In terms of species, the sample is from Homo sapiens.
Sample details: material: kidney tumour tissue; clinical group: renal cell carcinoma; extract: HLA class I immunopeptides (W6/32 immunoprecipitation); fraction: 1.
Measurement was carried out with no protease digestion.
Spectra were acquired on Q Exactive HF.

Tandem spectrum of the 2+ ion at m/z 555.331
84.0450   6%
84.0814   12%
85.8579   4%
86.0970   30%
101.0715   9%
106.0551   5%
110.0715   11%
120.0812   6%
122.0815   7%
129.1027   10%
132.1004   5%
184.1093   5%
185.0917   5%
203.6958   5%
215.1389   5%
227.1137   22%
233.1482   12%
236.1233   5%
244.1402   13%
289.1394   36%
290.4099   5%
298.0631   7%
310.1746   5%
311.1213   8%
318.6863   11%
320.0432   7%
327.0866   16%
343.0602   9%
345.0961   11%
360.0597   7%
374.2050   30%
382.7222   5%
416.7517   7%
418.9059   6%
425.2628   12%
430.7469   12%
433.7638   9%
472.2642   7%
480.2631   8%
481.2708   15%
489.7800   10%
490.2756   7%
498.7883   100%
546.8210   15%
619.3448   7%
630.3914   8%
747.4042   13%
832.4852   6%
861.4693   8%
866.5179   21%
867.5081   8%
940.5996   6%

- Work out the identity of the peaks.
  imm(Q-NH3) at 84.0450 | imm(L/I) at 86.0970 | imm(Q) at 101.0715 | imm(H) at 110.0715 | y1 at 132.1004 | y2-H2O at 215.1389 | b2-NH3 at 227.1137 | y2 at 233.1482 | b2 at 244.1402 | b5-NH3^2+ at 310.1746 | b5^2+ at 318.6863 | b6-NH3^2+ at 374.2050 | b6^2+ at 382.7222 | b7-NH3^2+ at 430.7469 | y7^2+ at 433.7638 | b4 at 480.2631 | b8-NH3^2+ at 481.2708 | b8^2+ at 489.7800 | parent-NH3^2+ at 546.8210 | b5-NH3 at 619.3448 | y5 at 630.3914 | b6-NH3 at 747.4042 | y7 at 866.5179

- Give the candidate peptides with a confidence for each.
  SRHVRQLTI
Reliability: 0.99
Runners-up: none